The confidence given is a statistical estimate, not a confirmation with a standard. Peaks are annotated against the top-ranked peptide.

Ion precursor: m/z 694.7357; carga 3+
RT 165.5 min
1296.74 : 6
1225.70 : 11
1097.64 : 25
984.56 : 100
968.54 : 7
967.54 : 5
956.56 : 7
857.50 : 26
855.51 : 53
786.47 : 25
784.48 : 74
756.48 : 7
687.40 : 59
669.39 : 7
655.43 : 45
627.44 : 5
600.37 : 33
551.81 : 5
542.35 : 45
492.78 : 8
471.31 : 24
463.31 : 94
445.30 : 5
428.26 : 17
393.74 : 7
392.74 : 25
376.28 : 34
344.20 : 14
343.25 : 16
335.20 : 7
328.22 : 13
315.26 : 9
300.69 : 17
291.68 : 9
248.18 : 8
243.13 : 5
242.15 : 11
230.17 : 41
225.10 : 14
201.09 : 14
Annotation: y1 +K(tmt) (376.28), y2 +S (463.31), y3 +H (600.37), y3++ (300.69), y4 +S (687.40), y4++ (344.20), y5 +V (786.47), y5++ (393.74), y6 +A (857.50), b1 +(tmt)-I (343.25), b2 +Q (471.31), b3 +A (542.35), b4 +L (655.43), b5 +E (784.48), b6 +A (855.51), b7 +E (984.56), b8 +L (1097.64), b9 +Q (1225.70), b10 +A (1296.74), y2-H2O (445.30), y3-H2O++ (291.68), y4-H2O (669.39), y4-H2O++ (335.20), y7-NH3 (968.54), a1 (315.26), a4 (627.44), a5 (756.48), a7 (956.56), int. EA (201.09), int. SH (225.10), int. LQ (242.15), int. LE (243.13), intact tag (230.17)
Leading candidate: (tmt)-IQALEAELQAVSHSK(tmt), very high
Formula: C86[13C]8H158N22[15N]2O28
Theoretical neutral mass: 2081.1886 Da
Precursor mass error: -1.6 ppm
Explained intensity: 91%
Bond coverage: 14 of 14
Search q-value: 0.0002
Protein match: Golgin subfamily A member 3 (GOLGA3, Q08378)
Measured neutral mass: 2081.185 Da

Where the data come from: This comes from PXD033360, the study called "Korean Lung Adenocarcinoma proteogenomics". The analysed material came from Homo sapiens. Recorded for this sample: material: lung tissue; clinical group: never-smoker lung adenocarcinoma without EGFR or ALK alteration; extract: tryptic peptides, high-pH reversed-phase fraction, global proteome; fraction: 1. The enzyme used for digestion was trypsin. Setup: Q Exactive, HCD.